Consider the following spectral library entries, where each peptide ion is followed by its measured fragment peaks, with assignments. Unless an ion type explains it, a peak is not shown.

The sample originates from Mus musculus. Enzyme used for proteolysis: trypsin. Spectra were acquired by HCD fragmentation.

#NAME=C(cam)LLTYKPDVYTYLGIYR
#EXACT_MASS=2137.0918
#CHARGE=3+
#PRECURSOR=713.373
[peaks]
1359.6912|654 (y11)
1048.5409|230 (y8)
932.9875|121 (y15++)
885.4811|353 (y7)
784.4342|379 (y6)
744.3901|134 (y12++)
680.3535|226 (y11++)
621.3727|410 (y5)
508.2884|574 (y4)
387.2048|185 (b3)
274.1212|424 (b2)
246.1265|1000 (a2)
175.1188|251 (y1)
//
Confidence in the match: very high